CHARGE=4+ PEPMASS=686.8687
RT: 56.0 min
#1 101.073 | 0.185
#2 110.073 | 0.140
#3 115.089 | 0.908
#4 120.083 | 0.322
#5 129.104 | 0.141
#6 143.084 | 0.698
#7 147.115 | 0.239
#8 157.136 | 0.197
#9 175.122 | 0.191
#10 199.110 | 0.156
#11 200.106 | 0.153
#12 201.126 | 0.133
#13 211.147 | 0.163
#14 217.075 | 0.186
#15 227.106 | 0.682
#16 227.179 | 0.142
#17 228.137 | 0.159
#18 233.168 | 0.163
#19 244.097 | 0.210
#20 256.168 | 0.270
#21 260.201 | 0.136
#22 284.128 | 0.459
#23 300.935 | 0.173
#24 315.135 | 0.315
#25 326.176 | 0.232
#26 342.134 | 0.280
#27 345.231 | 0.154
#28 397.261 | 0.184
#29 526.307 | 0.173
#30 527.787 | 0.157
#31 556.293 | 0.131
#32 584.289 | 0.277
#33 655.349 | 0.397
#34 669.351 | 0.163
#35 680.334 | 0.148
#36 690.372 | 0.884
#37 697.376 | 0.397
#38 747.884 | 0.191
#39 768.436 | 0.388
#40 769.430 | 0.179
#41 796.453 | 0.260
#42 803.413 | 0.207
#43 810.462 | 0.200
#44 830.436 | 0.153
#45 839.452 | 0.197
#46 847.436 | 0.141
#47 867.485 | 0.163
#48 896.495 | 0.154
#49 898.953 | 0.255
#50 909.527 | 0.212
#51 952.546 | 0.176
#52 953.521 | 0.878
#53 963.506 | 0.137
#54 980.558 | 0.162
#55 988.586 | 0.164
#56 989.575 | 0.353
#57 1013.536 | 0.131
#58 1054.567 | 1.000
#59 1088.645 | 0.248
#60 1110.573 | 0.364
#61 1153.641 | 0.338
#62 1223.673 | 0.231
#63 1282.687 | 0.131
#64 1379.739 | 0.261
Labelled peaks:
1054.57 → y9
115.09 → a2
690.37 → y12(2+)
953.52 → y8
143.08 → b2
227.11 → internal-PE
655.35 → y5
768.44 → y6
1153.64 → y10
120.08 → immonium F
315.14 → internal-AQD
342.13 → internal-DPE
256.17 → b3
1379.74 → y12
147.12 → y1
326.18 → internal-PEV
244.10 → internal-QD
839.45 → b8
747.88 → y13(2+)
101.07 → immonium Q
397.26 → y3
952.55 → b9
526.31 → y4
527.79 → y9(2+)
199.11 → internal-PE-28
896.50 → y7
200.11 → internal-AQ
830.44 → y22(3+)
227.18 → internal-LL
847.44 → y15(2+)
129.10 → y1-18
110.07 → immonium H
260.20 → y2
201.13 → internal-VT
1282.69 → y11
Call: AAIFDAHLLVAQDPEVTGQIEEHIK (90%)
Mods: none
Formula: C123H194N32O39
Theoretical neutral mass: 2743.4181 Da
Precursor error: +10.0 ppm
Share of listed intensity explained: 64%
Cleavages seen: 18 of 24
Precursor neutral mass: 2743.446 Da

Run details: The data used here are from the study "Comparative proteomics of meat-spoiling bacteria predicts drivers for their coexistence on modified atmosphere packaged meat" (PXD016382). The sample: material: bacterial cells; medium: meat simulation medium; time: exponential growth phase. Protease: trypsin. For these measurements the instrument was Q Exactive HF-X and fragmentation was done by HCD.